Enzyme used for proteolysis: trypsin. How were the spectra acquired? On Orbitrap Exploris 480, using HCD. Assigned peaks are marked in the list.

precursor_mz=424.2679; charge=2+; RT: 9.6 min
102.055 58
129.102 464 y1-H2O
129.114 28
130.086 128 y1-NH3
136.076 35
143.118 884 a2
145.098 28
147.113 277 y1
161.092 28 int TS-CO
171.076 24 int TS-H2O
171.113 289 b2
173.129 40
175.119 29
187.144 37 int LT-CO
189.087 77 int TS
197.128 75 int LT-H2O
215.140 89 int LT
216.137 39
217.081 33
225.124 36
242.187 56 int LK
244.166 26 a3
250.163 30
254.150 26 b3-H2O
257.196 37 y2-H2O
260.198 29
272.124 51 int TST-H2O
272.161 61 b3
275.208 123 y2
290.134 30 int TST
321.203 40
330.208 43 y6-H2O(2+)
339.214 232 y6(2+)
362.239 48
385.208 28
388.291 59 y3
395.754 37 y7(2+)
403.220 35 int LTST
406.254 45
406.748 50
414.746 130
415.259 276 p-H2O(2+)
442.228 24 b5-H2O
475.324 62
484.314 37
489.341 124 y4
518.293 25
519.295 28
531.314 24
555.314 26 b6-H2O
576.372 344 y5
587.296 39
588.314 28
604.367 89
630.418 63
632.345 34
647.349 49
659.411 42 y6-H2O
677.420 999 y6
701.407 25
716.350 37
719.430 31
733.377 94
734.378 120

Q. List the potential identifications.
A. GLTSTLKK
Match probability: 0.99

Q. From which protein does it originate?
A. DNA gyrase subunit B (gyrB, F0RGC0, Cellulophaga lytica), residues 298 to 305.